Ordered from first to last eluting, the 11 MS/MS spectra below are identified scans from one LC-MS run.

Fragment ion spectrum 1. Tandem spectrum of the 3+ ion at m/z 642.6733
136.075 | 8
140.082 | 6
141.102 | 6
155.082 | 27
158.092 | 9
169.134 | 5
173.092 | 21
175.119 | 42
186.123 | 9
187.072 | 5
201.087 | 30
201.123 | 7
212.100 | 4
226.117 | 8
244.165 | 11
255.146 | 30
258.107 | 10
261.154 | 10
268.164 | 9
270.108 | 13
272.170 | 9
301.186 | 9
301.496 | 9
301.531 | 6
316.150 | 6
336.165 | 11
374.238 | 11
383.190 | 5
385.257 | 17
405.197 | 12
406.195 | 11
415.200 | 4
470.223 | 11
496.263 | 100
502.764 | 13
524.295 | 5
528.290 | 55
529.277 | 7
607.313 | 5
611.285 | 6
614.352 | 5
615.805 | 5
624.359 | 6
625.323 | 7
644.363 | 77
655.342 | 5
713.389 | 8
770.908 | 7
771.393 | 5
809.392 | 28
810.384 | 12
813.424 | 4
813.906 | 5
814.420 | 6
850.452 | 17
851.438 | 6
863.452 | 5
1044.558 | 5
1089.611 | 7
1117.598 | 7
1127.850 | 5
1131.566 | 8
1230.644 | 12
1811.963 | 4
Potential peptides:
- AEVSGLRHPGLPTDPSHR (prob. 90%)
Ion assignments: y1-NH3 (158.092); a2 (173.092); y1 (175.119); b2 (201.087); internal PGL (268.164); internal EVS (316.150); y7^2 (405.197); y4 (496.263); b10^2 (502.764); y11^2 (607.313); y5 (611.285); b7 (713.389); y7 (809.392); b8 (850.452); y16^2 (863.452); a11 (1089.611); b11 (1117.598)

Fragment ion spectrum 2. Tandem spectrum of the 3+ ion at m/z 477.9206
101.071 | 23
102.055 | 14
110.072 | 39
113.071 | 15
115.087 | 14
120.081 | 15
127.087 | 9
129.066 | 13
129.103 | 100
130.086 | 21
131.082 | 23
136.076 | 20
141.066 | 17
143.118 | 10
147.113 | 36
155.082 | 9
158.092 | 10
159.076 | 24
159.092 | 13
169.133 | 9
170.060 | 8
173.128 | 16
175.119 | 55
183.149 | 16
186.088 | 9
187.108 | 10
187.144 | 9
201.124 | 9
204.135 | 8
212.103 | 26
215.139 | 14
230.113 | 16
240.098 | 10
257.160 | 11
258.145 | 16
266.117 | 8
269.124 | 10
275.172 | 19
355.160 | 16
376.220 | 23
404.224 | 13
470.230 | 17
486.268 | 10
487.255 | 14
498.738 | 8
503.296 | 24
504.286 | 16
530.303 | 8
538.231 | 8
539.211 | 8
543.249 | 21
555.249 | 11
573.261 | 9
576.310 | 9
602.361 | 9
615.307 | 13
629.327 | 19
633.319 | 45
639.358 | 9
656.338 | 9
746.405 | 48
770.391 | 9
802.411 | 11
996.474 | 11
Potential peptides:
- GTANQTLLEQTQK (prob. 99%)
Ion assignments: Q immonium (101.071); E immonium (102.055); y1-H2O (129.103); y1-NH3 (130.086); a2 (131.082); b2-H2O (141.066); y1 (147.113); b2 (159.076); b3-H2O (212.103); b3 (230.113); y2-H2O (257.160); y2-NH3 (258.145); y2 (275.172); y3 (376.220); y4-H2O (486.268); y4-NH3 (487.255); y4 (504.286); b6-H2O (555.249); b6 (573.261); y5-H2O (615.307); y5 (633.319); y6 (746.405)

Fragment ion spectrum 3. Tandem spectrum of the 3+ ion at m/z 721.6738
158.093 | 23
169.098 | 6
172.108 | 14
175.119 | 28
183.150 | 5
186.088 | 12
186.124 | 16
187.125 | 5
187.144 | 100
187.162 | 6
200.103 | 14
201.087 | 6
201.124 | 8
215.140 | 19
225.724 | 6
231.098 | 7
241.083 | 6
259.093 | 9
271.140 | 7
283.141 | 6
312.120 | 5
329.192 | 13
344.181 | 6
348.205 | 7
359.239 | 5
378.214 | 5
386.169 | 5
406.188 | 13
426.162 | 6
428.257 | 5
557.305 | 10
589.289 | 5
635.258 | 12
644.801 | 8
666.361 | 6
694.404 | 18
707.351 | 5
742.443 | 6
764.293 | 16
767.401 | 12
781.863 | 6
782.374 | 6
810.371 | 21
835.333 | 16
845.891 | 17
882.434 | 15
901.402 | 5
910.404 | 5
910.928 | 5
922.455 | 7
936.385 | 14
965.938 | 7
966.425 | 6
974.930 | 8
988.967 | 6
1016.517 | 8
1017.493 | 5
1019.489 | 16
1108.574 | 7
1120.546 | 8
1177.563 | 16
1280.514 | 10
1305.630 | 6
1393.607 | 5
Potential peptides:
- TIEEAGGAEQGTHDTSGYLAR (prob. 99%)
Ion assignments: y1-NH3 (158.093); y1 (175.119); internal QG (186.088); a2 (187.144); internal EA (201.087); b2 (215.140); internal EE-CO (231.098); internal EE-H2O (241.083); internal EE (259.093); b3 (344.181); y3 (359.239); internal GAEQ (386.169); y11^2 (589.289); y12-NH3^2 (644.801); y6 (666.361); y7 (767.401); y15^2 (781.863); y16^2 (810.371); y17^2 (845.891); y8 (882.434); y18-H2O^2 (901.402); y18^2 (910.404); y19-H2O^2 (965.938); y19-NH3^2 (966.425); y19^2 (974.930); y9 (1019.489); y10 (1120.546); y11 (1177.563); y12 (1305.630)

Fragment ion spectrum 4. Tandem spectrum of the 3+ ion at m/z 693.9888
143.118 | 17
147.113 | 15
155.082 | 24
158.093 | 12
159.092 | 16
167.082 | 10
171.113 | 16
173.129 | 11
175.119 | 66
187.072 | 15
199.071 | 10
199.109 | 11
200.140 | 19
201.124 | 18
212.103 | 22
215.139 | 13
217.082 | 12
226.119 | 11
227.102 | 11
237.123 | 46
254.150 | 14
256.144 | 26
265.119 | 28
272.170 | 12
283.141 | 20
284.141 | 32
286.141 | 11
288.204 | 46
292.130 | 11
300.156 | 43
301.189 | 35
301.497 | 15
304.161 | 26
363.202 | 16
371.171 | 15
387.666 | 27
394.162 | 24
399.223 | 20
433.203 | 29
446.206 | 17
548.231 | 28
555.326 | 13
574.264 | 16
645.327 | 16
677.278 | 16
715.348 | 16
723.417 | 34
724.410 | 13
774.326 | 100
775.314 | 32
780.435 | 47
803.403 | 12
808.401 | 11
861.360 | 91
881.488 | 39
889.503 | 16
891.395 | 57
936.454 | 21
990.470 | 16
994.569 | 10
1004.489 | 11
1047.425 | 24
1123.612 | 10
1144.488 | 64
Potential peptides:
- AKYPNAYQPWSPEDEER (prob. 99%)
Ion assignments: y1-NH3 (158.093); W immonium (159.092); y1 (175.119); b2 (200.140); internal PNA (283.141); y2 (304.161); b3 (363.202); internal PWS (371.171); y6^2 (387.666); y3 (433.203); internal YPNA (446.206); y4 (548.231); internal PNAYQ (574.264); b6 (645.327); y5 (677.278); y6 (774.326); b7 (808.401); y7 (861.360); b8 (936.454); y8 (1047.425); y9 (1144.488)

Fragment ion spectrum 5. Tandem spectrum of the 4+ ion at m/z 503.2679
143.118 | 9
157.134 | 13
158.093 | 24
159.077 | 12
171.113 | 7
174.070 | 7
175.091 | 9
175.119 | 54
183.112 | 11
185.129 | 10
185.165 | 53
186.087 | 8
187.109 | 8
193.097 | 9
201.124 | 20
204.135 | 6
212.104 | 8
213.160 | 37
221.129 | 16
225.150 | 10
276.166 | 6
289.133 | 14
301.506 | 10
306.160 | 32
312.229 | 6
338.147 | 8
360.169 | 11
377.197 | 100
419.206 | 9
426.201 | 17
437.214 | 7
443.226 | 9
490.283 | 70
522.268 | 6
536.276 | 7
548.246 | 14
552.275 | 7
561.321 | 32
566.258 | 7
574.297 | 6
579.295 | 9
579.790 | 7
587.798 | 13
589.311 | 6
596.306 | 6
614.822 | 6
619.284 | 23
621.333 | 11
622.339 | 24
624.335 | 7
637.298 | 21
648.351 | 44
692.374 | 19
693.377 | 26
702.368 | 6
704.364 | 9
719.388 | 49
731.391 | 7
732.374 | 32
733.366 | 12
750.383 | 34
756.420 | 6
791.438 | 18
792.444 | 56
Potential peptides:
- EVAHEAIKENAVASALAMR (prob. 99%)
Ion assignments: internal VA-CO (143.118); internal AI-CO (157.134); y1-NH3 (158.093); internal AS (159.077); internal VA (171.113); y1 (175.119); internal AI (185.129); internal NA (186.087); a2 (201.124); y2-NH3 (289.133); y2 (306.160); internal AHE (338.147); y3-NH3 (360.169); y3 (377.197); b4-H2O (419.206); b4 (437.214); internal KENA (443.226); y4 (490.283); b5-H2O (548.246); b10-H2O^2 (552.275); y5 (561.321); b5 (566.258); b11-H2O^2 (587.798); b6-H2O (619.284); b6 (637.298); y6 (648.351); y7-NH3 (702.368); y7 (719.388); b7-H2O (732.374); b7 (750.383)

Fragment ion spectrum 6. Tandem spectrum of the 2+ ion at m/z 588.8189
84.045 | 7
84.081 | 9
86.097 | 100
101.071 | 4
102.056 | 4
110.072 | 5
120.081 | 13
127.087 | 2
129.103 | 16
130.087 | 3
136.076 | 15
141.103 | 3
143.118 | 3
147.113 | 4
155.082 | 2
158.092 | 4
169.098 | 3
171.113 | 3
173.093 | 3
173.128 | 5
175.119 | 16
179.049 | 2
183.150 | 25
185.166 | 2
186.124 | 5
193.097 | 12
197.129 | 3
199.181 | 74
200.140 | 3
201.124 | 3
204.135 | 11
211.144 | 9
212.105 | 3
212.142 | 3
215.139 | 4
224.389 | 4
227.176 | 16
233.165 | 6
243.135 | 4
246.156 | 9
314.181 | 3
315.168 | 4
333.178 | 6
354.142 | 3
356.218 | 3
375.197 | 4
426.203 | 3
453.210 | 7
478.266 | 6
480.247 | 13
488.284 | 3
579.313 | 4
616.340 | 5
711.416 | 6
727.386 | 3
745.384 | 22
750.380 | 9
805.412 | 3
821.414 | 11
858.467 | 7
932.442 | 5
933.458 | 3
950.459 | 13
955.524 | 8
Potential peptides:
- LIEAGNVFEGK (prob. 99%)
Ion assignments: E-H2O immonium (84.045); K-NH3 immonium (84.081); L/I immonium (86.097); E immonium (102.056); F immonium (120.081); y1-H2O (129.103); y1-NH3 (130.087); y1 (147.113); y2-H2O (186.124); a2 (199.181); y2 (204.135); internal IE-CO (215.139); b2 (227.176); internal IE (243.135); y3-H2O (315.168); y3 (333.178); b3 (356.218); y4 (480.247); y5 (579.313); y7 (750.380); y8 (821.414); y9-H2O (932.442); y9 (950.459)

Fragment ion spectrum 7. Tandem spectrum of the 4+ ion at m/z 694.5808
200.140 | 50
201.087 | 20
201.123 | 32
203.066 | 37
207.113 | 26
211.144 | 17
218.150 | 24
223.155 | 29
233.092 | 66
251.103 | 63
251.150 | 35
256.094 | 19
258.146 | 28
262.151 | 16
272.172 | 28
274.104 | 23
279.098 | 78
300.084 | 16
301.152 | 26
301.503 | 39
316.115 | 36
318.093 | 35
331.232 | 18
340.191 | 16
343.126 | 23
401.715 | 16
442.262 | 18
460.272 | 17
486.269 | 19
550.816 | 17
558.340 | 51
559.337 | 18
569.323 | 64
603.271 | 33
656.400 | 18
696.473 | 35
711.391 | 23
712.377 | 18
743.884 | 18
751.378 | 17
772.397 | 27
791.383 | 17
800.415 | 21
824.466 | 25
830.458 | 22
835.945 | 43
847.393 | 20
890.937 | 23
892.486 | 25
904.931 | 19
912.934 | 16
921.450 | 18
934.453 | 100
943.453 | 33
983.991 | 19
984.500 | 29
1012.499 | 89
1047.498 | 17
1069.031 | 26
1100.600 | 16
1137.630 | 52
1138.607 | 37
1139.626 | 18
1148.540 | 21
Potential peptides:
- YDSDASLGVSAEQRAEESYEKEIAK (prob. 90%)
Ion assignments: y2-H2O (200.140); y2-NH3 (201.123); y2 (218.150); a2 (251.103); internal SDA-H2O (256.094); internal SLG (258.146); internal SDA (274.104); b2 (279.098); internal DSD-H2O (300.084); internal DSD (318.093); y3 (331.232); y4-H2O (442.262); y4 (460.272); y15^2 (890.937); y16^2 (934.453); y17^2 (983.991); y17^2 13C (984.500); y18^2 (1012.499); y19^2 (1069.031)

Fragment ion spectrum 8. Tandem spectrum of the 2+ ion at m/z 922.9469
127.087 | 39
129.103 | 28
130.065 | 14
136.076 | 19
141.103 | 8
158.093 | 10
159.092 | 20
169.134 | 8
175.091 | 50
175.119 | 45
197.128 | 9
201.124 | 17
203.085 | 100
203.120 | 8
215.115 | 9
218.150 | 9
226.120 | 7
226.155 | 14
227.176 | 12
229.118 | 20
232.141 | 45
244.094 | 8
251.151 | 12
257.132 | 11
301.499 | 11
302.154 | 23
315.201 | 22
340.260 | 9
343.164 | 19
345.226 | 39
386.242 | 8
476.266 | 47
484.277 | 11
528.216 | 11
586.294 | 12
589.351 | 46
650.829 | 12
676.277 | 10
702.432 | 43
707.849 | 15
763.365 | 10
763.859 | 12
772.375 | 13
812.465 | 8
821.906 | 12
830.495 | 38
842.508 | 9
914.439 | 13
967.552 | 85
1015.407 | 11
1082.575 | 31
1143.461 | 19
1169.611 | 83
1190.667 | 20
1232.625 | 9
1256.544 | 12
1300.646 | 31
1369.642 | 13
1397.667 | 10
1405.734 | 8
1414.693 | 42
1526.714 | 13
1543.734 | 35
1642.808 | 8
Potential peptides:
- AMVENMSDHQILMLGR (prob. 99%)
Ion assignments: y1-NH3 (158.093); a2 (175.091); y1 (175.119); internal VE-CO (201.124); b2 (203.085); y2-NH3 (215.115); internal IL (227.176); internal VE (229.118); y2 (232.141); internal EN (244.094); b3 (302.154); internal VEN (343.164); y3 (345.226); y4 (476.266); y8^2 (484.277); b5-NH3 (528.216); y5 (589.351); y11^2 (650.829); b6 (676.277); y6 (702.432); y12^2 (707.849); y13-H2O^2 (763.365); y13-NH3^2 (763.859); y13^2 (772.375); y14^2 (821.906); y7 (830.495); p-NH3^2 (914.439); y8 (967.552); b9 (1015.407); y9 (1082.575); b10 (1143.461); y10 (1169.611); b11 (1256.544); y11 (1300.646); b12 (1369.642); y12-NH3 (1397.667); y12 (1414.693); y13-NH3 (1526.714); y13 (1543.734); y14 (1642.808)

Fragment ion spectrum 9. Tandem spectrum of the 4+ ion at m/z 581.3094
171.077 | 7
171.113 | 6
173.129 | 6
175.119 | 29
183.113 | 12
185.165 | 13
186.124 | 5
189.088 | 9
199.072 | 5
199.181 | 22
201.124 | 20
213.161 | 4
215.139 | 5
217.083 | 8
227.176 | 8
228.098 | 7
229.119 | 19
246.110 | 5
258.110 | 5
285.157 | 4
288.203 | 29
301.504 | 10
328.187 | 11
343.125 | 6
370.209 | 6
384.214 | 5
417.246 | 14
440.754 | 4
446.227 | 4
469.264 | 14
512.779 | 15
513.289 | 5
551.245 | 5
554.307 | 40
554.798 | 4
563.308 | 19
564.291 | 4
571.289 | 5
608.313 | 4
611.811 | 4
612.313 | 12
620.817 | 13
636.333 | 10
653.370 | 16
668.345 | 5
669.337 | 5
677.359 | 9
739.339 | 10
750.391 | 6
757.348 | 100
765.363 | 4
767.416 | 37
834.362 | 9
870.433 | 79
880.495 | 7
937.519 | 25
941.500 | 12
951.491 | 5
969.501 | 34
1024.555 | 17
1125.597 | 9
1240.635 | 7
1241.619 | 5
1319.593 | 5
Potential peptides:
- ELRGDADLVIDTSGLNVHELR (prob. 99%)
Ion assignments: internal TS-H2O (171.077); internal GL (171.113); y1 (175.119); internal LV-CO (185.165); internal TS (189.088); internal DT-H2O (199.072); internal DL-CO (201.124); internal LV (213.161); a2 (215.139); internal DT (217.083); internal TSG-H2O (228.098); internal DL (229.119); internal TSG (246.110); internal GLN (285.157); y2 (288.203); internal DLV (328.187); y6^2 (384.214); y3 (417.246); y7^2 (440.754); y8^2 (469.264); y9^2 (512.779); y4 (554.307); y10-NH3^2 (554.798); y10^2 (563.308); b5 (571.289); y11-H2O^2 (611.811); y11-NH3^2 (612.313); y11^2 (620.817); y5 (653.370); y12-H2O^2 (668.345); y12^2 (677.359); b7-H2O (739.339); y6-NH3 (750.391); b7 (757.348); y6 (767.416); b8 (870.433); y7 (880.495); y8 (937.519); a9 (941.500); b9-H2O (951.491); b9 (969.501); y9 (1024.555); y10 (1125.597); y11 (1240.635)

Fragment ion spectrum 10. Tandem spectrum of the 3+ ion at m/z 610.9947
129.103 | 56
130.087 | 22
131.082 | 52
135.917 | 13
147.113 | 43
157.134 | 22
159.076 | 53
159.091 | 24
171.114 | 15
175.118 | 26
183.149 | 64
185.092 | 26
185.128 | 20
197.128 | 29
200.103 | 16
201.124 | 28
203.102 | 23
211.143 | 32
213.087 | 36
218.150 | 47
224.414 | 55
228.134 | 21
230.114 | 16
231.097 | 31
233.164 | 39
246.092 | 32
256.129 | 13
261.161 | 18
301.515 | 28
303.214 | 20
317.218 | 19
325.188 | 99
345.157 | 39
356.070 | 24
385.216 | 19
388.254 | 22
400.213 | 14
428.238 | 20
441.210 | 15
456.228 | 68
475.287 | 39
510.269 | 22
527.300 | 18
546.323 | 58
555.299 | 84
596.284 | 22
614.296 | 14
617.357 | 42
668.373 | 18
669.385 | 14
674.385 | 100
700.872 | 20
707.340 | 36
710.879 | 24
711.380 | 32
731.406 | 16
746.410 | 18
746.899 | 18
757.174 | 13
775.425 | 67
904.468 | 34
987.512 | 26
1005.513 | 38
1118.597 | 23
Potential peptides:
- SAPLNMVITETGAASAVAK (prob. 99%)
Ion assignments: y1-H2O (129.103); y1-NH3 (130.087); a2 (131.082); y1 (147.113); b2 (159.076); internal GAA (200.103); y2-NH3 (201.124); y2 (218.150); a3 (228.134); internal TGA (230.114); b3 (256.129); y3 (317.218); internal PLN (325.188); internal NMV (345.157); y4 (388.254); internal PLNM (456.228); y5 (475.287); y6 (546.323); internal PLNMV (555.299); b6-H2O (596.284); b6 (614.296); y7 (617.357); y8 (674.385); y9 (775.425); y10 (904.468); y11-H2O (987.512); y11 (1005.513); y12 (1118.597)

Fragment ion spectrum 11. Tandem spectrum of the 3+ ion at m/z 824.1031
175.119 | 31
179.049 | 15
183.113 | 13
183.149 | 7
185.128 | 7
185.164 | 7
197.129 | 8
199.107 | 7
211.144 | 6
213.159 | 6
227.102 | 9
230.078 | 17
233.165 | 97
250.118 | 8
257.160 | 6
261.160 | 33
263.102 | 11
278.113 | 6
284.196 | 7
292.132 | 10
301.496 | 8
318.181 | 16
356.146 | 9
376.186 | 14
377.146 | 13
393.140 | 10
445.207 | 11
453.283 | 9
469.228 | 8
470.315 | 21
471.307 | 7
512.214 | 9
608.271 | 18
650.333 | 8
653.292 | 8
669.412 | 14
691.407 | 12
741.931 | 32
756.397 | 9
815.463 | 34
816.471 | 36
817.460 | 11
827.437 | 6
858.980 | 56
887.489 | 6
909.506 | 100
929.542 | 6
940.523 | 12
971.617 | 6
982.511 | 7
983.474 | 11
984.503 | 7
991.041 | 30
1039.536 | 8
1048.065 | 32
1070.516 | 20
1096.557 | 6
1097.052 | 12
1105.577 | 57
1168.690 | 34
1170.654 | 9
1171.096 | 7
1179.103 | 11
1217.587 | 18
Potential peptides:
- LFDNYTSFTGRPAALFAQPVVR (prob. 99%)
Ion assignments: y1 (175.119); internal AL (185.128); internal PV (197.129); internal DN (230.078); a2 (233.165); internal NY-CO (250.118); y2-NH3 (257.160); b2 (261.160); internal FD (263.102); internal NY (278.113); b3 (376.186); internal FDN (377.146); internal DNY (393.140); y4-NH3 (453.283); y4 (470.315); b5 (653.292); y6 (669.412); y13^2 (691.407); y14^2 (741.931); y15^2 (815.463); y7 (816.471); y16^2 (858.980); y17^2 (909.506); y8 (929.542); y18-NH3^2 (982.511); y18^2 (991.041); y19-NH3^2 (1039.536); y19^2 (1048.065); y20-H2O^2 (1096.557); y20-NH3^2 (1097.052); y20^2 (1105.577); y11 (1168.690); y21^2 (1179.103)

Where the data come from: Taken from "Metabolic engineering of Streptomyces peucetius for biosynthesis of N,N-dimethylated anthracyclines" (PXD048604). Taxonomy: Streptomyces peucetius subsp. caesius. The peptides come from proteins digested with trypsin. Instrument: Q Exactive HF; fragmentation: HCD.